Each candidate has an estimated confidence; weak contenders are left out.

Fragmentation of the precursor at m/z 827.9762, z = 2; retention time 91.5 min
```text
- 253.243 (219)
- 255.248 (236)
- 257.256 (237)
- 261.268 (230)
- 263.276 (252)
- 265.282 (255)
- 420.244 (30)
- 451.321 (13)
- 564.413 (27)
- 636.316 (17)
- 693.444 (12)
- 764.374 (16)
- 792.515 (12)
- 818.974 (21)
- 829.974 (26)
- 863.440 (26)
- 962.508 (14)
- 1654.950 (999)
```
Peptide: (tmtpro)-DSEQVVELK(tmtpro)
Estimated probability: 90%
Formula: C60[13C]14H125N13[15N]4O24 | Monoisotopic mass: 1653.9434 Da | Explained intensity: 45% | Neutral mass: 1653.938 Da | Residues the ladder does not order: S2-E3
Interpreted peaks: b1 at 420.244 | y1 at 451.321 | y2 at 564.413 | b3 at 636.316 | y3 at 693.444 | b4 at 764.374 | y4 at 792.515 | p-H2O²⁺ at 818.974 | b5 at 863.440 | b6 at 962.508 | p at 1654.950

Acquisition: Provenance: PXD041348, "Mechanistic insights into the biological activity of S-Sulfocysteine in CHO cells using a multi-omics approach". The sample was taken from Cricetulus griseus. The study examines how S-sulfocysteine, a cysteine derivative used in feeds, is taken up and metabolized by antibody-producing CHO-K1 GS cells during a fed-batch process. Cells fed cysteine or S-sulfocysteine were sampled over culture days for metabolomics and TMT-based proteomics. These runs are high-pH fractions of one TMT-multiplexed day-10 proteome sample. Proteolysis: trypsin. Instrument of acquisition: timsTOF Pro.